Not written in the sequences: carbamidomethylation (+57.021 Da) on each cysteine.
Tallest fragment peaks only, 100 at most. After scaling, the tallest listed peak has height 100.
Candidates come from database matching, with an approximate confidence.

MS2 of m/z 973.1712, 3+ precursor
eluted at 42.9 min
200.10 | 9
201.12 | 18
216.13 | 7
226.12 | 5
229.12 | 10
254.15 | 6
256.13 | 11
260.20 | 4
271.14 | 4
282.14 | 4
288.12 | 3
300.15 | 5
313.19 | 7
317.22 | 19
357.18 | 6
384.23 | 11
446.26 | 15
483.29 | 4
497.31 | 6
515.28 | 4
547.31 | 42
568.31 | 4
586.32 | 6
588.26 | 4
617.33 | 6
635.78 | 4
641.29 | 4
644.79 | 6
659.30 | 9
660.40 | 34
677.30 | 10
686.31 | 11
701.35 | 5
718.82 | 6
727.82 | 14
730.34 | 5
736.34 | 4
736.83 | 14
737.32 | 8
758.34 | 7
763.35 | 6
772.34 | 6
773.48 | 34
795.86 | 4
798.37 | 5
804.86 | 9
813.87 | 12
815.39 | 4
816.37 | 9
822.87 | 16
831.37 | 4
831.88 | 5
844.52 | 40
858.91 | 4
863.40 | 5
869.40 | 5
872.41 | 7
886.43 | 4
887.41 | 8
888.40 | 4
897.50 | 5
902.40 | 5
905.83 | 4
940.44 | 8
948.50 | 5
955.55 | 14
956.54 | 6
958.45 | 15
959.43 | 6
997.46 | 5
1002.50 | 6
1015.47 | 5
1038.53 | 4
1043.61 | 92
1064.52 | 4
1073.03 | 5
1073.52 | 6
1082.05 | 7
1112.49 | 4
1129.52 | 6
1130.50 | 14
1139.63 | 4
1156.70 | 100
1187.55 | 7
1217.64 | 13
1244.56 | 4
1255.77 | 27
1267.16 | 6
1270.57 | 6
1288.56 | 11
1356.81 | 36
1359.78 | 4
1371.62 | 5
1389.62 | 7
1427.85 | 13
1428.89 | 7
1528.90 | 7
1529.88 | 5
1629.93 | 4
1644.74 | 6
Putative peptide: EVASKAN(deam)DAAGDGTTTATVLAQAIITEGLK
Assignment confidence: 0.99
Calculated monoisotopic mass: 2916.4928 Da; Mass error: -0.3 ppm; Explained intensity: 73%; Neutral mass: 2916.492 Da
Fragment matches: 260.20 y2, 317.22 y3, 446.26 y4, 547.31 y5, 660.40 y6, 773.48 y7, 844.52 y8, 1043.61 y10, 1156.70 y11, 1255.77 y12, 1356.81 y13, 1427.85 y14, 1528.90 y15, 1629.93 y16, 229.12 b2, 300.15 b3, 515.28 b5, 586.32 b6, 701.35 b7, 816.37 b8, 887.41 b9, 958.45 b10, 1015.47 b11, 1130.50 b12, 1288.56 b14, 644.79 b14^2, 1389.62 b15, 831.88 b18^2, 1073.03 b23^2, 955.55 y9-17, 282.14 b3-18, 568.31 b6-18, 798.37 b8-18, 869.40 b9-18, 940.44 b10-18, 997.46 b11-18, 1112.49 b12-18, 1270.57 b14-18, 635.78 b14-18^2, 686.31 b15-18^2, 736.83 b16-18^2, 737.32 b16-17^2, 772.34 b17-18^2, 1644.74 b18-18, 822.87 b18-18^2, 872.41 b19-18^2, 1064.52 b23-17^2, 201.12 a2, 200.10 int AQ, 216.13 int SK, 271.14 int AQA, 313.19 int LAQ, 384.23 int LAQA

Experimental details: Digestion was done with trypsin. Which instrument and fragmentation? Q Exactive and HCD.